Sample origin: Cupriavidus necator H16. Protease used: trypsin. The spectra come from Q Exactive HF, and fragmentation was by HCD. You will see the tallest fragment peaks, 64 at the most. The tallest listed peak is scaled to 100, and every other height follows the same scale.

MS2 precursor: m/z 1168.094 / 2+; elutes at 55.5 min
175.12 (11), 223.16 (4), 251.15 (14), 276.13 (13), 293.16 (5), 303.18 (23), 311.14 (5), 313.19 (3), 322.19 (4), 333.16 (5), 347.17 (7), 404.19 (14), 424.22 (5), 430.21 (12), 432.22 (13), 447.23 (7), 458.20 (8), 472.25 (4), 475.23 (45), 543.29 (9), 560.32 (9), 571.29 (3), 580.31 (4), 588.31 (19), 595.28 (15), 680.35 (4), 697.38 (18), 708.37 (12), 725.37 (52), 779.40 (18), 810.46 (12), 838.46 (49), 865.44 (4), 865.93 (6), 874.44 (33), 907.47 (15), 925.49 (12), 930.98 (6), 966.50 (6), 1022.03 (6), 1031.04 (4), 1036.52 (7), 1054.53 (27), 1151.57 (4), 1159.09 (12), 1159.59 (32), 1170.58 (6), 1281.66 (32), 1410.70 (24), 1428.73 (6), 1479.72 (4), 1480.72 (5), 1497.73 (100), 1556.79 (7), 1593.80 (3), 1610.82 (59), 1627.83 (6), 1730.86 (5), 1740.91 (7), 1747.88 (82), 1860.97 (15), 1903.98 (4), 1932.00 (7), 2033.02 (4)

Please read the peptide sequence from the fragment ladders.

The precursor at m/z 1168.094, charge 2+, has a neutral mass of 2334.173 Da.

y ions read from the C-terminal end; the starting point is water plus a proton (19.018):
y1 175.12: +156.10 = R
y2 303.18: +128.06 = Q
y3 432.22: +129.04 = E
y4 595.28: +163.06 = Y
y5 708.37: +113.09 = L/I
y6 779.40: +71.03 = A
y7 907.47: +128.07 = Q
y ion 1410.70: +503.23 = a gap (residues unknown)
y ion 1497.73: +87.03 = S
y ion 1610.82: +113.09 = L/I
y ion 1747.88: +137.06 = H
y ion 1860.97: +113.09 = L/I
y ion 1932.00: +71.03 = A
MH+ minus the last y ion: 403.18 = a gap (residues unknown)

Start at 1.007 (a proton) and follow the b series from the N-terminus:
b ion 276.13: +275.12 = possibly F + Q, or K + M(+15.99)
b ion 404.19: +128.06 = Q
b ion 475.23: +71.04 = A
b ion 588.31: +113.08 = L/I
b ion 725.37: +137.06 = H
b ion 838.46: +113.09 = L/I
b ion 925.49: +87.03 = S
b ion 1054.53: +129.04 = E
b ion 1281.66: +227.13 = possibly A + R, or L/I + N, or Q + V
b ion 1428.73: +147.07 = F
b ion 1556.79: +128.06 = Q
b ion 1627.83: +71.04 = A
b ion 1740.91: +113.08 = L/I
b ion 1903.98: +163.07 = Y
b ion 2033.02: +129.04 = E
MH+ - H2O - last b ion: 284.15 = possibly Q + R

What the steps support is [275.12]QALHLSE[227.13]FQALYEQR; they leave the rest open. L stands for leucine or isoleucine, which have the same mass.

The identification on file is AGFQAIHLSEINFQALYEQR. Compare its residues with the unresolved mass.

AGF accounts for the 275.12 gap (calc. 275.127).
IN accounts for the 227.13 gap (calc. 227.127).
The whole peptide comes to 2334.176 Da, against 2334.173 measured.

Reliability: 99%
Peaks accounted for: 175.12 (y1) | 223.16 (int IH-CO) | 251.15 (int IH) | 276.13 (b3) | 303.18 (y2) | 313.19 (int QAI) | 322.19 (int AIH) | 333.16 (int GFQ) | 347.17 (int FQA) | 404.19 (b4) | 432.22 (y3) | 447.23 (a5) | 458.20 (b5-NH3) | 475.23 (b5) | 560.32 (a6) | 571.29 (b6-NH3) | 588.31 (b6) | 595.28 (y4) | 697.38 (a7) | 708.37 (y5) | 725.37 (b7) | 779.40 (y6) | 810.46 (a8) | 838.46 (b8) | 865.44 (y14-H2O 2+) | 865.93 (y14-NH3 2+) | 874.44 (y14 2+) | 907.47 (y7) | 925.49 (b9) | 930.98 (y15 2+) | 966.50 (y16 2+) | 1022.03 (y17-NH3 2+) | 1036.52 (b10-H2O) | 1054.53 (b10) | 1159.09 (precursor-H2O 2+) | 1159.59 (precursor-NH3 2+) | 1281.66 (b12) | 1410.70 (y11) | 1428.73 (b13) | 1479.72 (y12-H2O) | 1480.72 (y12-NH3) | 1497.73 (y12) | 1556.79 (b14) | 1593.80 (y13-NH3) | 1610.82 (y13) | 1627.83 (b15) | 1730.86 (y14-NH3) | 1740.91 (b16) | 1747.88 (y14) | 1860.97 (y15) | 1903.98 (b17) | 1932.00 (y16) | 2033.02 (b18)